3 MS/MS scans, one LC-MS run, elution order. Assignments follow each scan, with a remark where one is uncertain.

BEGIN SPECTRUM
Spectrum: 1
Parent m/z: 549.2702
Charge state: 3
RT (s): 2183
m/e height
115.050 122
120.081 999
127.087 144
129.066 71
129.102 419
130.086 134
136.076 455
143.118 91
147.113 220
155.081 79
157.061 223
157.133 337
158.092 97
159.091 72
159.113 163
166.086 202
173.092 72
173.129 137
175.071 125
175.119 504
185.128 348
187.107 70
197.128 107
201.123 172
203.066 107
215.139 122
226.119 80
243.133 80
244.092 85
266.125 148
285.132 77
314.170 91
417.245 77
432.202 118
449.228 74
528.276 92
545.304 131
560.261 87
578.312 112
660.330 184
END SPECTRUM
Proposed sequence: FFHQPESIDQLER, fairly confident, 95%
Monoisotopic mass: 1644.7896 Da | Error: -0.5 ppm
Peaks accounted for: 120.081: F immonium | 175.119: y1 | 660.330: y5 | 545.304: y4 | 432.202: b3 | 158.092: y1-NH3 | 528.276: y4-NH3 | 560.261: b4 | 417.245: y3

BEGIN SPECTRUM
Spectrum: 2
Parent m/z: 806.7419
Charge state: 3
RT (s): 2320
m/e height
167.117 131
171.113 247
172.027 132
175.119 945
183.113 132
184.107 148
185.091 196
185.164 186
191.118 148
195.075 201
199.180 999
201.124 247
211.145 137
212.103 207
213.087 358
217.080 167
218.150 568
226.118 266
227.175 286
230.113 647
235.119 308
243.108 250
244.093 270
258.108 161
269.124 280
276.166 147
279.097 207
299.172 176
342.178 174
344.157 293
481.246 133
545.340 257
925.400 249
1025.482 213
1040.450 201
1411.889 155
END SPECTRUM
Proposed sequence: unknown

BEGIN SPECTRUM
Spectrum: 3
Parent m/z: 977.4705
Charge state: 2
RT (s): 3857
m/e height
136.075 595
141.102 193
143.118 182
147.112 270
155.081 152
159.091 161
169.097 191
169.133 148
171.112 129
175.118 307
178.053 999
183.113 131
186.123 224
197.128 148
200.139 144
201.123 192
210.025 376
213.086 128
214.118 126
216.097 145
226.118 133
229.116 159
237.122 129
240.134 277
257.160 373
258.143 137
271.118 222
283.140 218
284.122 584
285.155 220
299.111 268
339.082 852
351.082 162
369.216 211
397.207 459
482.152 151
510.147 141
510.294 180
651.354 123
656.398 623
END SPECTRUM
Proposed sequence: unidentified

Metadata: Cleaved with trypsin. Precursor fragmentation: HCD.